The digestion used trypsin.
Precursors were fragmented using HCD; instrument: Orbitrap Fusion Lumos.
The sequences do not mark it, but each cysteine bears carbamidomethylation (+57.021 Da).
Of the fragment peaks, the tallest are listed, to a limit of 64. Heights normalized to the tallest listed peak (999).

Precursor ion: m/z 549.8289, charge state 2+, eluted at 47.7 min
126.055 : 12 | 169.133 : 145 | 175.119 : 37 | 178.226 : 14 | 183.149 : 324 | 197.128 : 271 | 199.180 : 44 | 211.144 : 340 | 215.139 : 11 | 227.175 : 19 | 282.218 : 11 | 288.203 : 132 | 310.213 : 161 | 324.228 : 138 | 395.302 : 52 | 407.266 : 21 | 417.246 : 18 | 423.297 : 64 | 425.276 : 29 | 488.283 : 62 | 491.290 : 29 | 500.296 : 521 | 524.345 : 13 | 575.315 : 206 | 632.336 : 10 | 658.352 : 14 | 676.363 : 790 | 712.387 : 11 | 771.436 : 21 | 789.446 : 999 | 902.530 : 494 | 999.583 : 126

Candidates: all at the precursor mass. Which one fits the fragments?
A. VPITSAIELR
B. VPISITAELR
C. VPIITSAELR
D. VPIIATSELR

Best fit: C

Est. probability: 99%
Ion assignments:
a2 169.133
y1 175.119
internal-PI-CO 183.149
b2 197.128
internal-II-CO 199.180
internal-PI 211.144
internal-IT 215.139
internal-II 227.175
a3 282.218
y2 288.203
b3 310.213
internal-PII 324.228
a4 395.302
y3 417.246
b4 423.297
internal-PIIT 425.276
y4 488.283
y9-H2O(2+) 491.290
y9(2+) 500.296
b5 524.345
y5 575.315
y6-H2O 658.352
y6 676.363
y7-H2O 771.436
y7 789.446
y8 902.530
y9 999.583